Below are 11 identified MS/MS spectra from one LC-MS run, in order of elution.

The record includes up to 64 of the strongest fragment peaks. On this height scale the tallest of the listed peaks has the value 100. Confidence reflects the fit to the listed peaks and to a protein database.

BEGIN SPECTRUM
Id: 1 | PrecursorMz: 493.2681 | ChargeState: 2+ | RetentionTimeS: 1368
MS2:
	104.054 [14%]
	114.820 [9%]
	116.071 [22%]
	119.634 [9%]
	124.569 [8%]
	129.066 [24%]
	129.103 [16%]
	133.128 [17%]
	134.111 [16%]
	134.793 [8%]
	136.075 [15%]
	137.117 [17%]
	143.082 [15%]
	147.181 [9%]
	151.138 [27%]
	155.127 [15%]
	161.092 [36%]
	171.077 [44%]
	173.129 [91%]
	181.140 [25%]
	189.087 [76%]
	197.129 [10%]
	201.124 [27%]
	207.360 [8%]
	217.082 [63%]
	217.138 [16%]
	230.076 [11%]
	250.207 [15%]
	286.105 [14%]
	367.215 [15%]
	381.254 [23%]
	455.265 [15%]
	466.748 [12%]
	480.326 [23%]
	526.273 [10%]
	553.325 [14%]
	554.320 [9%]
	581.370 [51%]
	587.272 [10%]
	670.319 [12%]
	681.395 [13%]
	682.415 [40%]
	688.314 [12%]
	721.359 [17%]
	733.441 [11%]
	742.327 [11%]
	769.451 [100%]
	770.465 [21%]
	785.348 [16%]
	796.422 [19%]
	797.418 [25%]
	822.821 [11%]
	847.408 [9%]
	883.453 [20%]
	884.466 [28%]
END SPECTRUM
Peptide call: TDSTTVTVR(+6)
How sure: 99%
Other candidates: none close
Fragment assignments: 769.451 (y7), 189.087 (a2), 217.082 (b2), 581.370 (y5), 682.415 (y6), 884.466 (y8), 181.140 (y1), 480.326 (y4), 381.254 (y3), 286.105 (b3-18), 688.314 (b7-18), 587.272 (b6-18)

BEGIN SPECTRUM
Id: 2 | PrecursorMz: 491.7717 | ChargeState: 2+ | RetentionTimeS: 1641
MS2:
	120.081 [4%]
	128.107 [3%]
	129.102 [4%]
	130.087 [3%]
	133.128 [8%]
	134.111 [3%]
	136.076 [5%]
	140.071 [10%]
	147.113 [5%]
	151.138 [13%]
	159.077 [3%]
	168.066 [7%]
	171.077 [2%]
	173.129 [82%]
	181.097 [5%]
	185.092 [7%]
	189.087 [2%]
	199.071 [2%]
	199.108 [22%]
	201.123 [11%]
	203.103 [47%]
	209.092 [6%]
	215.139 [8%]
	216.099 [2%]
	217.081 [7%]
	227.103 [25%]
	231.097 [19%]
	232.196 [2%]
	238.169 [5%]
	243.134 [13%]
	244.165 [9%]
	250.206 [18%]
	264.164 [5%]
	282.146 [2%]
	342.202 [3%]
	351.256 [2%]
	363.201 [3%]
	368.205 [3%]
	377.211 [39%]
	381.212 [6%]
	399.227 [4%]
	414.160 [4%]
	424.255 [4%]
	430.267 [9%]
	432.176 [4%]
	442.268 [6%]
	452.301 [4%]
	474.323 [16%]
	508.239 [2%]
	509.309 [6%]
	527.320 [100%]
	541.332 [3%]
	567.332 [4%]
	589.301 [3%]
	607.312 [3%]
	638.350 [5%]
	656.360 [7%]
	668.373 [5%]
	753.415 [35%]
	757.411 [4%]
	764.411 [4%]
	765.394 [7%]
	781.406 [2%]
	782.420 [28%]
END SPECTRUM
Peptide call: SINTDTLSK(+4)
How sure: 99%
Other candidates: none close
Fragment assignments: 173.129 (a2), 782.420 (y7), 151.138 (y1), 201.123 (b2), 133.128 (y1-18), 765.394 (y7-17), 668.373 (y6), 238.169 (y2), 764.411 (y7-18), 452.301 (y4), 432.176 (int. NTDT), 567.332 (y5), 134.111 (y1-17), 351.256 (y3)

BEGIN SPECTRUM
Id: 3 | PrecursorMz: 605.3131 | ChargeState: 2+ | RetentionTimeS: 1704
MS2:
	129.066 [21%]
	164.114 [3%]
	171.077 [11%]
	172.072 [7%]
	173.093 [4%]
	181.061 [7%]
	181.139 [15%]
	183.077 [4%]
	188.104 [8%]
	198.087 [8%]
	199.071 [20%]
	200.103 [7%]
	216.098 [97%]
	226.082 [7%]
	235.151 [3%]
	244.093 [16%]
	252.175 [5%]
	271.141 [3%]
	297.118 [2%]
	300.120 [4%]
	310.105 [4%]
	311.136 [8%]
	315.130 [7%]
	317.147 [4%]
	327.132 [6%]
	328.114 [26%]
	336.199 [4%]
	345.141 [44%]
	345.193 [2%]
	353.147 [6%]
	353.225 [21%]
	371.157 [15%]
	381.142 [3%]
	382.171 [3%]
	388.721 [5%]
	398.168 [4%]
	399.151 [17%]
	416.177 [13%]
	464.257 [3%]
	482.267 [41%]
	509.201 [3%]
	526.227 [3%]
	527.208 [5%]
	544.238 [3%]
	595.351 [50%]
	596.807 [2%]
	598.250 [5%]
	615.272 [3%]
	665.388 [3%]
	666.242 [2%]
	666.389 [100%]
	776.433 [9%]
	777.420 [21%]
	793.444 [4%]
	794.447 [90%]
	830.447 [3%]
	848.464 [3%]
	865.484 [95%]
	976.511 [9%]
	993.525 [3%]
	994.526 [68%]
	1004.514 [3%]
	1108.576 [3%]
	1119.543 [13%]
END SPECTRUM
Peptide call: TNEAQAIETAR(+6)
How sure: 99%
Other candidates: none close
Fragment assignments: 666.389 (y6), 216.098 (b2), 865.484 (y8), 794.447 (y7), 994.526 (y9), 595.351 (y5), 345.141 (b3), 482.267 (y4), 328.114 (b3-17), 353.225 (y3), 777.420 (y7-17), 199.071 (b2-17), 399.151 (b4-17), 244.093 (int. NE), 181.139 (y1), 416.177 (b4), 776.433 (y7-18), 976.511 (y9-18), 188.104 (a2), 198.087 (b2-18), 315.130 (int. NEA), 200.103 (int. AQ), 226.082 (int. NE-18), 327.132 (b3-18), 252.175 (y2), 527.208 (b5-17), 388.721 (y7-18^2+), 598.250 (b6-17), 173.093 (int. TA), 317.147 (a3), 336.199 (y3-17), 398.168 (b4-18), 615.272 (b6), 271.141 (int. AQA), 1108.576 (y10), 848.464 (y8-17), 526.227 (b5-18), 544.238 (b5), 235.151 (y2-17), 164.114 (y1-17), 464.257 (y4-18), 297.118 (int. NEA-18)

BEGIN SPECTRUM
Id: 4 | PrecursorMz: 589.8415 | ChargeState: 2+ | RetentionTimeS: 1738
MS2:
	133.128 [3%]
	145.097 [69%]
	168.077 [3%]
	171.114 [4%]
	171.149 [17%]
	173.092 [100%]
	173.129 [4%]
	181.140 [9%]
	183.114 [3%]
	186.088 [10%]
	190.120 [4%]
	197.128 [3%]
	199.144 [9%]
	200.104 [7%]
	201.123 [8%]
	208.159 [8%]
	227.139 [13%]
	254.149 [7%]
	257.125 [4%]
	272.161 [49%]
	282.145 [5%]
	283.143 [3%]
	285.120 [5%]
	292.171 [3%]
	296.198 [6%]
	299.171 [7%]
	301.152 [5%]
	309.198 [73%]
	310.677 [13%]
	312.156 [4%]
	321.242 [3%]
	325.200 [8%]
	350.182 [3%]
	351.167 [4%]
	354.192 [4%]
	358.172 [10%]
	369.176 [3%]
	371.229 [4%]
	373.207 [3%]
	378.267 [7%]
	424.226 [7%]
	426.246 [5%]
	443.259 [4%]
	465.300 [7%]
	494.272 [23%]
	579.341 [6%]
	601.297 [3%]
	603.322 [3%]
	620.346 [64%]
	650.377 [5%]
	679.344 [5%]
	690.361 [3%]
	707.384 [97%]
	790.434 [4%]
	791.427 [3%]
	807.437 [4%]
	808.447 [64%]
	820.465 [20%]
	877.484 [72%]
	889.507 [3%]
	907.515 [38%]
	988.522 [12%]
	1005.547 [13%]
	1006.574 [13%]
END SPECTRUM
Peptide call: TAVVTGANSGIGK(+4)
How sure: 99%
Other candidates: none close
Fragment assignments: 173.092 (b2), 145.097 (a2), 808.447 (y9), 272.161 (b3), 907.515 (y10), 171.149 (int. VV-28), 1006.574 (y11), 186.088 (int. AN), 199.144 (int. VV), 208.159 (y2), 201.123 (int. VT), 465.300 (y5), 254.149 (b3-18), 378.267 (y4), 579.341 (y6), 650.377 (y7), 371.229 (b4), 790.434 (y9-18), 173.129 (int. VT-28), 171.114 (int. AV), 889.507 (y10-18), 321.242 (y3), 183.114 (int. VT-18), 791.427 (y9-17), 133.128 (y1-18)

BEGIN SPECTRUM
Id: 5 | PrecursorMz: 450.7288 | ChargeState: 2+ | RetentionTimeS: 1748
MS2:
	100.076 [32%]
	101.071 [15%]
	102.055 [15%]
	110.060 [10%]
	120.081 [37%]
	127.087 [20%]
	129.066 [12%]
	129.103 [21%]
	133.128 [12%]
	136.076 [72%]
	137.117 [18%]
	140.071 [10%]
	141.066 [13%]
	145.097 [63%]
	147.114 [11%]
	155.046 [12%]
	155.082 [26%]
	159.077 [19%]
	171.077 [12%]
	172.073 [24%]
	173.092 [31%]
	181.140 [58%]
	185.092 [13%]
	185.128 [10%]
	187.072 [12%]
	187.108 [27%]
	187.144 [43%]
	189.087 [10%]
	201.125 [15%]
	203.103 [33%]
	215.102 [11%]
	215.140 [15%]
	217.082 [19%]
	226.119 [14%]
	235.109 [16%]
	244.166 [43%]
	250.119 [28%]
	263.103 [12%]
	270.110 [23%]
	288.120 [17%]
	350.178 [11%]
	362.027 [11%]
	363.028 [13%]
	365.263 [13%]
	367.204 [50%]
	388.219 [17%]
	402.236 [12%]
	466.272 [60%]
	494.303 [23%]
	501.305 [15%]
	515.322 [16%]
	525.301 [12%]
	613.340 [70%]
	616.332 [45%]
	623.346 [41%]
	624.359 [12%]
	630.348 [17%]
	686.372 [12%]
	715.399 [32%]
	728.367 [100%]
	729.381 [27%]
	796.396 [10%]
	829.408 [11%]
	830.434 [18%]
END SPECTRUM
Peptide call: ATDFVADR(+6)
How sure: 99%
Other candidates: none close
Fragment assignments: 728.367 (y6), 613.340 (y5), 145.097 (a2), 466.272 (y4), 181.140 (y1), 367.204 (y3), 120.081 (immonium F), 173.092 (b2), 155.082 (b2-18), 270.110 (b3-18), 288.120 (b3), 829.408 (y7), 350.178 (y3-17)

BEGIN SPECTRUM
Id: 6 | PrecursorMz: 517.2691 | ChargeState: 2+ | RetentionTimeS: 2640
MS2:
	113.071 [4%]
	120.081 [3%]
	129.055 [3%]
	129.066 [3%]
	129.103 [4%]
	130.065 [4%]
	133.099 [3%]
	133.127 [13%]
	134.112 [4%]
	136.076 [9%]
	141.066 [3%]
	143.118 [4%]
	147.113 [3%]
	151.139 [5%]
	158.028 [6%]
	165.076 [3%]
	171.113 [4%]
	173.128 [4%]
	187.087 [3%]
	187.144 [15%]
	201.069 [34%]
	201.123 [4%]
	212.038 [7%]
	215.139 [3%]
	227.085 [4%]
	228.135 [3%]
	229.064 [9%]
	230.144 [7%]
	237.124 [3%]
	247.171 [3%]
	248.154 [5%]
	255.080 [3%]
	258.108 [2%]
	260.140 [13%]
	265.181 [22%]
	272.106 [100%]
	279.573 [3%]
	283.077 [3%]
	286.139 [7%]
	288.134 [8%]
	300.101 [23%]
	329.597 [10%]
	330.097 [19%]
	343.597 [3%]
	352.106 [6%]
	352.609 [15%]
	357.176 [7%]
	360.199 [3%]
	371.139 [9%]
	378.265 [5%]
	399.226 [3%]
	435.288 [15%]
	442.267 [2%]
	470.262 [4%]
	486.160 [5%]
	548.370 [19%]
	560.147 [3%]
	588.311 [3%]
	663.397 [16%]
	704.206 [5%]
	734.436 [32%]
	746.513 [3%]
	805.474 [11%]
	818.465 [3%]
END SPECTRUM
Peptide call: C[+125.0477]AADLGLNK[+4.0251]
How sure: 90%
Other candidates: none close
Fragment assignments: 272.106 (a2), 201.069 (a1), 734.436 (y7), 300.101 (b2), 265.181 (y2), 548.370 (y5), 663.397 (y6), 435.288 (y4), 133.127 (y1-18), 805.474 (y8), 371.139 (b3), 286.139 (int. DLG), 357.176 (int. ADLG), 151.139 (y1), 486.160 (b4), 378.265 (y3), 248.154 (y2-17), 134.112 (y1-17), 143.118 (int. LG-28), 171.113 (int. LG), 247.171 (y2-18), 399.226 (int. DLGL), 228.135 (int. LN), 258.108 (int. AAD)

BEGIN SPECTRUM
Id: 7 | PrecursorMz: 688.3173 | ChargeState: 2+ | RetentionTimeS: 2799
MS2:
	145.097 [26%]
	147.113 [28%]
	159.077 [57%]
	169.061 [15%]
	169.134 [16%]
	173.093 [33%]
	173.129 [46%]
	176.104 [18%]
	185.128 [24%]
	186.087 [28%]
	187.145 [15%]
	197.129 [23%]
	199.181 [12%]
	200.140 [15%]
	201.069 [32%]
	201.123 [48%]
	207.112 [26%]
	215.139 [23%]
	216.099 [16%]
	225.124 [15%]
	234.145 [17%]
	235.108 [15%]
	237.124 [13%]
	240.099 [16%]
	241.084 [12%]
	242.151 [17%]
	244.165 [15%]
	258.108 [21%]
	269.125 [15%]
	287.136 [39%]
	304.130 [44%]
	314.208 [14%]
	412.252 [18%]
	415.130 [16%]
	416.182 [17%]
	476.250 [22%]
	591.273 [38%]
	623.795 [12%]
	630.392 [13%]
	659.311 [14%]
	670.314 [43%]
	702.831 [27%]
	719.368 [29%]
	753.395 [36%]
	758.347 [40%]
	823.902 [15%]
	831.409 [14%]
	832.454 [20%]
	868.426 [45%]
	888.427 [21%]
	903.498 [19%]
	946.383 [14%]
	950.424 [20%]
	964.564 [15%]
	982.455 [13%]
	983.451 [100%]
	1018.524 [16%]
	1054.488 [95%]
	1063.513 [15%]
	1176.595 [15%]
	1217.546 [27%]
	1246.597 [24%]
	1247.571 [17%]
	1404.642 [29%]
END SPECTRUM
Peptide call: GTYADDC[+125.0477]LVQR[+10.0083]
How sure: 90%
Other candidates: none close
Fragment assignments: 983.451 (y7), 1054.488 (y8), 159.077 (b2), 868.426 (y6), 304.130 (b3-18), 753.395 (y5), 1217.546 (y9), 185.128 (y1), 412.252 (y3)

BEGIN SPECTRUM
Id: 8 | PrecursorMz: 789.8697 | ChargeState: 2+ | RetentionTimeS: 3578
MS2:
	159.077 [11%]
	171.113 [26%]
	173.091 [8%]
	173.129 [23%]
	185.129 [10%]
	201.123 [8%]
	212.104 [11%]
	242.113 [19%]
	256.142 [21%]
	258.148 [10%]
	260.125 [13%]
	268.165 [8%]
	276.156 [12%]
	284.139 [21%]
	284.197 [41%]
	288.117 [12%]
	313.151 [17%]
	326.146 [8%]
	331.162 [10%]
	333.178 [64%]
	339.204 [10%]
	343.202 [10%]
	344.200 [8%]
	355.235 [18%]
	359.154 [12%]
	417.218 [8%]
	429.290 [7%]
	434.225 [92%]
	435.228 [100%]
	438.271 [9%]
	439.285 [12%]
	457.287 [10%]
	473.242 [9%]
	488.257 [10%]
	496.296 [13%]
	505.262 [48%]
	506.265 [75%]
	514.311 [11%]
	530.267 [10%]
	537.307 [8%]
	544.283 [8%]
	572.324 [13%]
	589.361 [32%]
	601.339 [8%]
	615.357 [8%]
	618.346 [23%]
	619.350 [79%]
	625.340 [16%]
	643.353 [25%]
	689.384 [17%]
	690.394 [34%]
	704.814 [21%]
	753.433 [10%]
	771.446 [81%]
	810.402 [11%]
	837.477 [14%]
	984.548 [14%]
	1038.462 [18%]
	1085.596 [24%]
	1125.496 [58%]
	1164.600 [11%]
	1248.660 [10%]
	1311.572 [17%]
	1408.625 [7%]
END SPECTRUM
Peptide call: GLPWSC[+125.0477]SADEVQR[+6.0201]
How sure: 85%
Other candidates: other (confidence 15%)
Fragment assignments: 1125.496 (y9), 171.113 (b2), 704.814 (y11^2+), 1038.462 (y8), 1311.572 (y10), 810.402 (y7), 268.165 (b3), 537.307 (y4), 1408.625 (y11)

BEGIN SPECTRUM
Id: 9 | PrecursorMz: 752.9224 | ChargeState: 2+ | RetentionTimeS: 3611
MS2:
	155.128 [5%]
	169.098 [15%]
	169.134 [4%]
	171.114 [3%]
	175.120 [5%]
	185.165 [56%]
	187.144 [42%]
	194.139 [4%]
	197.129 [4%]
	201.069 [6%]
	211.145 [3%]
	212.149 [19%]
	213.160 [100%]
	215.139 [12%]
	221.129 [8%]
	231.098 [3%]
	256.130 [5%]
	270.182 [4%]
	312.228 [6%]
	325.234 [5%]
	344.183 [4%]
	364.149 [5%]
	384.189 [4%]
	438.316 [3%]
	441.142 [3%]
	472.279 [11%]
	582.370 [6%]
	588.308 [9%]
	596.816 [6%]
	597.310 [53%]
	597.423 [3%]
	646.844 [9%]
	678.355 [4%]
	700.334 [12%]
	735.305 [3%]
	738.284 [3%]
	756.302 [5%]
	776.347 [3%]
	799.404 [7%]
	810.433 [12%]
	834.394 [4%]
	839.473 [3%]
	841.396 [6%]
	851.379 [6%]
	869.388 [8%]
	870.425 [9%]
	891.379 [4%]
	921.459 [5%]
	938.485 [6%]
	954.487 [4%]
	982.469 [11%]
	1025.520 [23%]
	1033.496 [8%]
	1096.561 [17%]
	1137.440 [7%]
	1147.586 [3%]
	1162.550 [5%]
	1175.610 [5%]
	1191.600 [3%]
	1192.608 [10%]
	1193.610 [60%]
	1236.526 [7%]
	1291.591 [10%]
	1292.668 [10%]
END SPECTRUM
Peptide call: LVVPASQC[+125.0477]GSLIGK[+8.0142]
How sure: 90%
Other candidates: none close
Fragment assignments: 213.160 (b2), 1193.610 (y11), 185.165 (a2), 597.310 (y11^2+), 1025.520 (y9), 212.149 (y2), 1096.561 (y10), 169.098 (int. PA), 810.433 (y7), 1292.668 (y12), 646.844 (y12^2+), 588.308 (y11-18^2+), 938.485 (y8), 312.228 (b3), 582.370 (y6), 325.234 (y3), 921.459 (y8-17), 256.130 (int. PAS), 1175.610 (y11-18), 155.128 (y1), 197.129 (int. VP), 194.139 (y2-18), 384.189 (int. PASQ), 169.134 (int. VP-28), 438.316 (y4), 171.114 (int. IG)

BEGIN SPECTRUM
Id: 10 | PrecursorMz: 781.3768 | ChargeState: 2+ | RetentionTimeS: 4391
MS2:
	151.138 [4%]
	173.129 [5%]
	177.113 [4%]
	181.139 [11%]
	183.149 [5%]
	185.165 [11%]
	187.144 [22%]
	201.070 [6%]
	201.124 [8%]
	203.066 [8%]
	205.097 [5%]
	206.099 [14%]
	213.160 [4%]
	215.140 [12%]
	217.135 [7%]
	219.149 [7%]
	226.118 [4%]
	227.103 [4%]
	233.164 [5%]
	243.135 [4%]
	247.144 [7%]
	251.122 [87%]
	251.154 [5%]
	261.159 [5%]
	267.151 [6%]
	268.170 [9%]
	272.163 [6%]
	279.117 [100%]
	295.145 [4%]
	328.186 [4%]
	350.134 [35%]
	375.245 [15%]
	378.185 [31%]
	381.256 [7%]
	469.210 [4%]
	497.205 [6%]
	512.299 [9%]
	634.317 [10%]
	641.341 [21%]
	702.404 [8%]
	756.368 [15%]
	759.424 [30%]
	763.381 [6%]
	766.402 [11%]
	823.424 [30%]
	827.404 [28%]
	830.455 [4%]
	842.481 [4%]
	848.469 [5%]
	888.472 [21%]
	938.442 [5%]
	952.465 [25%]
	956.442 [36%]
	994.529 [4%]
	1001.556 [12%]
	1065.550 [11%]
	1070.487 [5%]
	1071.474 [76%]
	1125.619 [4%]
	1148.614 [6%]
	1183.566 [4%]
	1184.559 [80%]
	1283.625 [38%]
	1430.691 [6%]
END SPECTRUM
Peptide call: MFVLDEADEMLSR(+6)
How sure: 90%
Other candidates: none close
Fragment assignments: 279.117 (b2), 251.122 (a2), 1184.559 (y10), 1071.474 (y9), 1283.625 (y11), 956.442 (y8), 378.185 (b3), 827.404 (y7), 641.341 (y5), 756.368 (y6), 181.139 (y1), 185.165 (int. VL-28), 268.170 (y2), 512.299 (y4), 201.124 (int. LS), 219.149 (int. FV-28), 247.144 (int. FV), 381.256 (y3), 1430.691 (y12), 173.129 (int. LS-28), 938.442 (y8-18), 328.186 (int. VLD), 213.160 (int. VL)

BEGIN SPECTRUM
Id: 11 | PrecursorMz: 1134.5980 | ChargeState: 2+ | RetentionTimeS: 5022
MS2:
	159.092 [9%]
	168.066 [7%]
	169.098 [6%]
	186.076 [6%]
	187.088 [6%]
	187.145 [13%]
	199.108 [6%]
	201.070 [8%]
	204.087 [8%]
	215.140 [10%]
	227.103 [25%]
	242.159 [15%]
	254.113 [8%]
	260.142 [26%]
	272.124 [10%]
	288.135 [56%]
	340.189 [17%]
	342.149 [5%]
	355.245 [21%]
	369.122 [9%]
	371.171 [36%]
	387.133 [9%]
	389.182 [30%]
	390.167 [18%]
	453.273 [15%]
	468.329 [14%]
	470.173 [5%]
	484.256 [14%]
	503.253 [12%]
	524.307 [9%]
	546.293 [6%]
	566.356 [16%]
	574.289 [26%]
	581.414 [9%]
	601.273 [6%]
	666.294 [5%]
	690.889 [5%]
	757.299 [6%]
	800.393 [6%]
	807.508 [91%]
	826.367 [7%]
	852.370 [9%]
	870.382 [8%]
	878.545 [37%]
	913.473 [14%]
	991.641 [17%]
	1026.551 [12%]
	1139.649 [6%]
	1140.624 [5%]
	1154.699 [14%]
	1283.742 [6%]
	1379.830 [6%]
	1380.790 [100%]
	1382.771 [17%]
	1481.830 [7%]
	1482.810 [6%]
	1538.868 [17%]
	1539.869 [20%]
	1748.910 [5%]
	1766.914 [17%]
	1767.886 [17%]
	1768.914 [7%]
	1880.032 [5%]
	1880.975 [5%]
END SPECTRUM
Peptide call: TWTLC[+125.0477]GTPEYLAPEIILSK[+8.0142]
How sure: 90%
Other candidates: none close
Fragment assignments: 1380.790 (y12), 807.508 (y7), 288.135 (b2), 878.545 (y8), 371.171 (b3-18), 389.182 (b3), 574.289 (int. PEYLA), 260.142 (a2), 227.103 (int. PE), 355.245 (y3), 1539.869 (y14 isotope), 390.167 (int. PEY), 340.189 (int. PEI), 991.641 (y9), 1538.868 (y14), 1766.914 (y15), 566.356 (int. PEIIL), 242.159 (y2), 453.273 (int. PEII), 1154.699 (y10), 484.256 (b4-18), 468.329 (y4), 187.145 (int. TL-28), 503.253 (int. PEYL), 215.140 (int. TL), 159.092 (immonium W), 387.133 (int. C[+125.0477]GT), 369.122 (int. C[+125.0477]GT-18), 581.414 (y5), 870.382 (b7-18), 1481.830 (y13), 1283.742 (y11), 199.108 (int. TP), 169.098 (int. AP), 690.889 (y12^2+), 1880.032 (y16), 1748.910 (y15-18), 342.149 (int. LC[+125.0477])

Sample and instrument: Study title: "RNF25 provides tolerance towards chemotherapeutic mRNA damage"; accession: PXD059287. The sample was taken from Homo sapiens. The sample: strain: HAP1; material: cells; dose: 5 µM; time: 4 hours; extract: diGly (ubiquitin remnant) peptide enrichment. Proteolytic enzyme: trypsin. The peptide ions were fragmented by HCD; the mass spectrometer was Q Exactive Plus.